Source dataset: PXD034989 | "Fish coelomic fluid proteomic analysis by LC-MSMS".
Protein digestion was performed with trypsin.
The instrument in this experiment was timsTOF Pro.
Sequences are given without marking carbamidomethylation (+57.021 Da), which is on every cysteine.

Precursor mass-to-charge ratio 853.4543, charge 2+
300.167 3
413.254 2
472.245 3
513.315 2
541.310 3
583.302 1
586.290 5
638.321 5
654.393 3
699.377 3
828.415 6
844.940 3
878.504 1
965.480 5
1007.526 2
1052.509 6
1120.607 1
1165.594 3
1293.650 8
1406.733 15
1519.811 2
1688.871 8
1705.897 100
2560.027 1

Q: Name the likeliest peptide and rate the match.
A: WILQLSHELNPEAR (99%)

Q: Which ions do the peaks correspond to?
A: 300.167 b(2); 413.254 b(3); 472.245 y(4); 513.315 a(4); 541.310 b(4); 583.302 y(10)(2+); 586.290 y(5); 638.321 y(11)-H2O(2+); 654.393 b(5); 699.377 y(6); 828.415 y(7); 844.940 parent-NH3(2+); 965.480 y(8); 1007.526 b(8); 1052.509 y(9); 1120.607 b(9); 1165.594 y(10); 1293.650 y(11); 1406.733 y(12); 1519.811 y(13); 1705.897 parent